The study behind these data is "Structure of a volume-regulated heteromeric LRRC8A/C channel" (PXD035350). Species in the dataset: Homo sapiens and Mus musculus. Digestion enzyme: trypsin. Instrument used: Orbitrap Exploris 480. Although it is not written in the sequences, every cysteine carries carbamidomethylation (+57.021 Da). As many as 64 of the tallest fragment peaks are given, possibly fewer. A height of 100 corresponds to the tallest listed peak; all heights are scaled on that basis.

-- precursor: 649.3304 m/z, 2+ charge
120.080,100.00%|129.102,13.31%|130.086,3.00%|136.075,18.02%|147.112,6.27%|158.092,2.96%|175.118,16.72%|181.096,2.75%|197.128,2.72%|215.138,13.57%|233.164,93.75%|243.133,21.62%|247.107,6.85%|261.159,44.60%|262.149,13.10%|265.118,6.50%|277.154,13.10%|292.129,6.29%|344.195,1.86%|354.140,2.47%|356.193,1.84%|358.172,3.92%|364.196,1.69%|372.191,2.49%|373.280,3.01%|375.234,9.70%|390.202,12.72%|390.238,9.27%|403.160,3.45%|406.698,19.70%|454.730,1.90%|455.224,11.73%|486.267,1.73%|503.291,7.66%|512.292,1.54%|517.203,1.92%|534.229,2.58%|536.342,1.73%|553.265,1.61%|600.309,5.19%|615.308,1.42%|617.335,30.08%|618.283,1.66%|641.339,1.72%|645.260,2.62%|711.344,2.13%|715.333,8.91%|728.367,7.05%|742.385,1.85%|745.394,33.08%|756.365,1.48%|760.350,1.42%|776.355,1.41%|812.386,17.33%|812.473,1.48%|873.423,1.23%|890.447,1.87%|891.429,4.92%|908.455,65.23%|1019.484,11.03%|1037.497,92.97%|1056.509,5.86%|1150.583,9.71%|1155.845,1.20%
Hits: {"FLEYQNQISR": "99%"}
Modified residues: none
Chemical formula: C58H88N16O18
Calculated monoisotopic mass: 1296.6463 Da
Intensity explained: 79%
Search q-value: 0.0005
Protein: Kinetochore protein Spc25 (SPC25, Q9HBM1)
Organism: Homo sapiens
Observed mass: 1296.646 Da
Residues whose order the peaks leave open: none
Ion assignments: 120.080 = Imm-F, 136.075 = Imm-Y, 158.092 = y1-NH3+, 175.118 = y1+, 215.138 = internal LE-CO, 233.164 = a2+, 243.133 = internal LE, 261.159 = b2+, 262.149 = y2+, 292.129 = internal YQ, 356.193 = internal NQI, 364.196 = y6-H2O++, 372.191 = b3-H2O+, 375.234 = y3+, 390.202 = b3+, 454.730 = y7++, 486.267 = y4-NH3+, 503.291 = y4+, 534.229 = internal YQNQ, 553.265 = b4+, 600.309 = y5-NH3+, 617.335 = y5+, 728.367 = y6-NH3+, 745.394 = y6+, 890.447 = y7-H2O+, 891.429 = y7-NH3+, 908.455 = y7+, 1019.484 = b8-NH3+, 1037.497 = y8+, 1150.583 = y9+